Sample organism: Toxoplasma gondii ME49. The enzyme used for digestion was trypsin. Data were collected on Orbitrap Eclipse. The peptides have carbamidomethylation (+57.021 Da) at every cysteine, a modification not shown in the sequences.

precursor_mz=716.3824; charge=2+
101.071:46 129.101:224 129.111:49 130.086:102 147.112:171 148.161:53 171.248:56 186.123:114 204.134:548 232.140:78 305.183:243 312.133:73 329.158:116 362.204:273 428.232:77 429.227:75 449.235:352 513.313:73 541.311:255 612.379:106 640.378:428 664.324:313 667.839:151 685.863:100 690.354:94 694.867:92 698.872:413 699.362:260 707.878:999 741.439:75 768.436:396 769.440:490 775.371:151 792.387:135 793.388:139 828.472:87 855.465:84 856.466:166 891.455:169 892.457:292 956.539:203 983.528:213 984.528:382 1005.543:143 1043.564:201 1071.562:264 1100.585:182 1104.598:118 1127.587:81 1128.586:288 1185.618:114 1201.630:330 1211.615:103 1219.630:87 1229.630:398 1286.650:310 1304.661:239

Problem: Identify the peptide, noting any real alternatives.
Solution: GRDVIVQSQSGTGK
ID confidence: high, 99%
Alternative assignments: nothing close

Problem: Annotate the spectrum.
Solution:
101.071: imm. Q
129.101: y1-H2O
130.086: y1-NH3
147.112: y1
186.123: y2-H2O
204.134: y2
305.183: y3
312.133: b3-NH3
329.158: b3
362.204: y4
449.235: y5
513.313: a5
541.311: b5
640.378: b6
664.324: y7
768.436: b7
792.387: y8
793.388: y8 isotope
855.465: b8
891.455: y9
983.528: b9
1127.587: b11
1211.615: b12-NH3

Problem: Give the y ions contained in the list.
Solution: y1, y2, y3, y4, y5, y7, y8 and y9.

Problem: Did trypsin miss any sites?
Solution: Total missed: 1 (after R2).

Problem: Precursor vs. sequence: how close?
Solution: The m/z should be 716.3812 in theory, so the error is +1.7 ppm.

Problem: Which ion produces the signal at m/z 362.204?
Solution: Assignment for m/z 362.204: y4, i.e. the last 4 residues (GTGK), charge 1+.